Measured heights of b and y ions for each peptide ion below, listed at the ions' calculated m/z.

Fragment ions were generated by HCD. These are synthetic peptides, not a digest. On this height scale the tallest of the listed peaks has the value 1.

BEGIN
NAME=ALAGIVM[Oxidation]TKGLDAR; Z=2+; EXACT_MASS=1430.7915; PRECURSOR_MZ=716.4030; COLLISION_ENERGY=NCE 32
m/z;интенсивность;отнесение
175.119;0.10;y_1
185.128;0.25;b_2
246.156;1.00;y_2
256.166;0.07;b_3
313.187;0.40;b_4
361.183;0.06;y_3
426.271;0.17;b_5
454.237;0.05;y_8++
474.267;0.01;y_4
503.771;0.14;y_9++
525.340;0.06;b_6
531.289;0.23;y_5
560.313;0.07;y_10++
588.824;0.21;y_11++
624.342;0.37;y_12++
659.383;0.12;y_6
672.375;0.03;b_7
680.884;0.05;y_13++
760.431;0.26;y_7
773.423;0.02;b_8
901.518;0.02;b_9
907.467;0.25;y_8
958.539;0.02;b_10
1006.535;0.34;y_9
1071.623;0.02;b_11
1119.619;0.04;y_10
1176.641;0.11;y_11
1186.650;0.14;b_12
1247.678;0.09;y_12
END

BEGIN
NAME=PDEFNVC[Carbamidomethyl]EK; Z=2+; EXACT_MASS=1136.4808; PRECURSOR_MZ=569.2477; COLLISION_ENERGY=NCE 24
m/z;интенсивность;отнесение
147.113;0.14;y_1
213.087;0.76;b_2
276.155;0.10;y_2
342.130;0.52;b_3
436.186;0.45;y_3
463.208;0.01;y_7++
489.198;0.19;b_4
520.721;0.01;y_8++
535.254;0.23;y_4
603.241;0.14;b_5
649.297;0.53;y_5
702.309;0.17;b_6
796.366;0.62;y_6
862.340;0.05;b_7
925.408;0.89;y_7
991.383;0.08;b_8
1040.435;1.00;y_8
END

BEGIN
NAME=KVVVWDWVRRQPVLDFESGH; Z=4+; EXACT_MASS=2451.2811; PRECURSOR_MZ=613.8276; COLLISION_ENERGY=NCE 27
m/z;интенсивность;отнесение
156.077;0.72;y_1
213.098;0.08;y_2
228.171;0.06;b_2
300.130;0.11;y_3
327.239;0.03;b_3
429.173;0.01;y_4
575.966;0.23;y_14+++
626.356;0.03;b_15+++
676.334;0.10;y_16+++
691.268;0.02;y_6
709.357;0.21;y_17+++
718.393;0.05;b_17+++
727.414;0.06;b_6
742.380;1.00;y_18+++
747.404;0.03;b_18+++
766.411;0.04;b_19+++
770.405;0.03;y_13++
775.403;0.59;y_19+++
1000.473;0.02;y_9
END

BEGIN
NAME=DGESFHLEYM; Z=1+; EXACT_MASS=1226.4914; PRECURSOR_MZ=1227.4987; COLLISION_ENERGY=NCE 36
m/z;интенсивность;отнесение
150.058;0.01;y_1
173.056;0.02;b_2
302.098;0.09;b_3
313.122;0.06;y_2
389.130;0.09;b_4
442.164;0.01;y_3
536.199;0.05;b_5
555.248;0.01;y_4
673.258;1.00;b_6
692.307;0.20;y_5
786.342;0.46;b_7
839.376;0.02;y_6
915.384;0.37;b_8
926.408;0.02;y_7
1078.448;0.07;b_9
1112.472;0.02;y_9
END

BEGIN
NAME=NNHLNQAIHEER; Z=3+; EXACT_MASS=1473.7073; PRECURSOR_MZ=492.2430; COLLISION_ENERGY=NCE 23
m/z;интенсивность;отнесение
175.119;0.09;y_1
229.093;0.21;b_2
285.635;0.39;y_4++
297.143;0.02;b_5++
304.162;0.17;y_2
342.177;0.12;y_5++
361.172;0.19;b_6++
366.152;0.19;b_3
377.696;0.07;y_6++
396.691;0.24;b_7++
433.204;0.27;y_3
441.725;0.05;y_7++
453.233;0.04;b_8++
479.236;0.12;b_4
498.746;0.31;y_8++
521.763;0.15;b_9++
555.289;0.64;y_9++
570.263;0.83;y_4
586.284;0.17;b_10++
593.279;0.06;b_5
623.818;1.00;y_10++
650.805;0.07;b_11++
680.839;0.06;y_11++
683.347;0.25;y_5
721.338;0.08;b_6
754.384;0.09;y_6
792.375;0.28;b_7
905.459;0.12;b_8
996.486;0.02;y_8
END

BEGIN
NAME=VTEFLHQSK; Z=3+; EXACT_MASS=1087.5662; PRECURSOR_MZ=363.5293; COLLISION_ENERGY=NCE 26
m/z;интенсивность;отнесение
147.113;0.10;y_1
201.123;0.11;b_2
234.145;0.15;y_2
250.135;0.12;y_4++
306.677;0.09;y_5++
362.203;0.26;y_3
380.211;0.40;y_6++
444.732;0.19;y_7++
495.256;0.59;y_8++
499.262;0.81;y_4
612.346;0.53;y_5
759.415;1.00;y_6
888.457;0.10;y_7
END

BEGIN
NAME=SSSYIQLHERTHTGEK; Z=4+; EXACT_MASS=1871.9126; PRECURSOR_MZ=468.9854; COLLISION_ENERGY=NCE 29
m/z;интенсивность;отнесение
147.113;0.15;y_1
175.071;0.30;b_2
276.155;0.02;y_2
333.177;0.06;y_3
365.516;0.02;y_9+++
401.204;0.02;b_10+++
414.720;0.04;y_7++
434.225;0.07;y_4
445.897;0.04;y_11+++
479.241;0.09;y_8++
483.592;0.38;y_12+++
523.251;0.03;b_9++
533.262;0.01;b_14+++
537.946;0.31;y_13+++
547.771;0.26;y_9++
566.957;0.45;y_14+++
595.967;0.11;y_15+++
601.302;0.10;b_10++
604.313;0.43;y_10++
651.826;0.08;b_11++
668.342;0.75;y_11++
724.884;1.00;y_12++
806.416;0.16;y_13++
828.432;0.03;y_7
849.932;0.02;y_14++
1094.534;0.03;y_9
END

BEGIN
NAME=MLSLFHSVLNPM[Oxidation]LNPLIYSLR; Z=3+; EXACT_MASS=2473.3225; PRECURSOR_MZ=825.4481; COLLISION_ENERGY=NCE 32
m/z;интенсивность;отнесение
175.119;0.10;y_1
245.132;0.05;b_2
375.235;0.06;y_3
431.263;0.10;y_7++
538.298;0.19;y_4
571.805;0.08;b_10++
618.344;0.03;y_10++
620.331;0.03;b_11++
651.382;0.17;y_5
666.871;0.20;y_11++
729.375;0.08;b_6
764.466;0.08;y_6
816.407;0.07;b_7
861.519;1.00;y_7
915.476;0.14;b_8
975.562;0.38;y_8
1028.560;0.13;b_9
1088.646;0.28;y_9
1142.603;0.44;b_10
END

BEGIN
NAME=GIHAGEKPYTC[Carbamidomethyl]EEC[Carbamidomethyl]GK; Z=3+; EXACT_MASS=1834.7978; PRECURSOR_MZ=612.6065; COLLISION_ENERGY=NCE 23
m/z;интенсивность;отнесение
147.113;0.02;y_1
171.113;0.06;b_2
308.172;0.61;b_3
347.188;0.05;b_7++
364.165;0.06;y_3
379.209;0.35;b_4
477.246;0.12;b_9++
493.208;0.03;y_4
527.769;0.09;b_10++
572.226;0.17;y_9++
622.250;0.05;y_5
636.273;0.06;y_10++
672.306;0.07;b_12++
693.368;0.07;b_7
729.305;0.74;y_12++
736.827;0.04;b_13++
764.824;1.00;y_13++
782.281;0.04;y_6
833.353;0.21;y_14++
883.328;0.09;y_7
END

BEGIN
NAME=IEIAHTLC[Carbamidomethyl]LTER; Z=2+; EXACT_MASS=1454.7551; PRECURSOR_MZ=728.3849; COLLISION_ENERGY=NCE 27
m/z;интенсивность;отнесение
175.119;0.16;y_1
243.134;0.89;b_2
304.162;0.06;y_2
356.218;0.34;b_3
405.209;0.08;y_3
427.255;0.17;b_4
515.261;0.70;y_8++
518.293;0.08;y_4
550.779;0.45;y_9++
564.314;0.36;b_5
607.322;0.97;y_10++
665.362;0.22;b_6
671.843;0.37;y_11++
678.324;0.29;y_5
778.446;0.10;b_7
791.408;0.46;y_6
892.456;1.00;y_7
938.476;0.04;b_8
1029.515;0.90;y_8
1051.560;0.04;b_9
1100.552;0.50;y_9
1213.636;0.18;y_10
1281.651;0.04;b_11
END

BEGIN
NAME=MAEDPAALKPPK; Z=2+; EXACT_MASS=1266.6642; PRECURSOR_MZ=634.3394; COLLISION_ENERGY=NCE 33
m/z;интенсивность;отнесение
147.113;0.08;y_1
203.085;0.59;b_2
244.166;0.16;y_2
332.127;0.21;b_3
341.218;1.00;y_3
362.739;0.01;y_7++
411.266;0.42;y_8++
447.154;0.30;b_4
468.779;0.10;y_9++
469.313;0.15;y_4
533.301;0.07;y_10++
544.207;0.02;b_5
568.819;0.09;y_11++
582.397;0.07;y_5
615.244;0.03;b_6
653.434;0.13;y_6
686.281;0.09;b_7
724.472;0.10;y_7
821.524;0.67;y_8
927.460;0.01;b_9
936.551;0.14;y_9
1065.594;0.15;y_10
1121.566;0.01;b_11
1136.631;0.08;y_11
END

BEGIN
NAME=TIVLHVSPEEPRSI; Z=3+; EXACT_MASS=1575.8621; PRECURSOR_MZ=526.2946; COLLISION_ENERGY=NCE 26
m/z;интенсивность;отнесение
110.071;0.02;Imm-H
132.102;0.01;y_1
215.139;0.25;b_2
236.648;0.03;y_4++
282.679;0.01;b_5++
314.207;0.02;b_3
332.213;0.02;b_6++
375.729;0.02;b_7++
414.217;0.18;y_7++
424.255;0.01;b_8++
427.292;0.01;b_4
457.733;0.03;y_8++
472.288;0.25;y_4
488.777;0.01;b_9++
507.267;0.01;y_9++
553.298;0.01;b_10++
564.350;0.03;b_5
575.796;0.27;y_10++
601.330;0.08;y_5
632.338;0.11;y_11++
663.419;0.03;b_6
681.872;1.00;y_12++
730.373;0.04;y_6
738.414;0.08;y_13++
750.451;0.07;b_7
827.426;0.21;y_7
914.458;0.21;y_8
976.546;0.02;b_9
1013.526;0.09;y_9
1105.589;0.01;b_10
1150.585;0.01;y_10
END

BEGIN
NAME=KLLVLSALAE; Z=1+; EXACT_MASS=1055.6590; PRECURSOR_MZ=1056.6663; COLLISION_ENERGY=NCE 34
m/z;интенсивность;отнесение
148.060;0.02;y_1
219.098;0.03;y_2
242.186;0.12;b_2
355.270;0.28;b_3
454.339;0.66;b_4
567.423;0.67;b_5
603.335;0.03;y_6
654.455;0.27;b_6
725.492;1.00;b_7
838.576;0.90;b_8
909.613;0.44;b_9
END